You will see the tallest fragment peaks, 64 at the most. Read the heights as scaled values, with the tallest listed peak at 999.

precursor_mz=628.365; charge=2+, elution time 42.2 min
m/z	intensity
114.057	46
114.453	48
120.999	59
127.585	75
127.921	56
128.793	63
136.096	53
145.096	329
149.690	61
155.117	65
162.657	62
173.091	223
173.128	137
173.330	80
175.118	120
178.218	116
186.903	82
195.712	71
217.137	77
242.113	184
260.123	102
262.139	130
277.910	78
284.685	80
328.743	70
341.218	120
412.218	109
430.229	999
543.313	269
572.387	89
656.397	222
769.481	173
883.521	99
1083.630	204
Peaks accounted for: 262.139 [y(2) +DK], 430.229 [y(4) +PA], 543.313 [y(5) +L], 656.397 [y(6) +L], 769.481 [y(7) +L], 883.521 [y(8) +N], 1083.630 [y(10) +SL], 173.091 [b(2) +TA], 260.123 [b(3) +S], 412.218 [y(4)-H2O], 242.113 [b(3)-H2O], 145.096 [a(2)], 341.218 [internal-LNL]
Candidate sequences:
* TASLNLLLPADK, almost certain, 99%
Calculated monoisotopic mass: 1254.7184 Da | Intensity explained: 67% | Residues whose order the peaks leave open: T1-A2, P9-A10, D11-K12

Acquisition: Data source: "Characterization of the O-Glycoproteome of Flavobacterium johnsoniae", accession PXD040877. Source species: Flavobacterium johnsoniae UW101. Sample conditions: strain: UW101; extract: SDS-PAGE gel bands, trypsin digest. Proteins were cut into peptides with trypsin. Instrument | Orbitrap Fusion Lumos.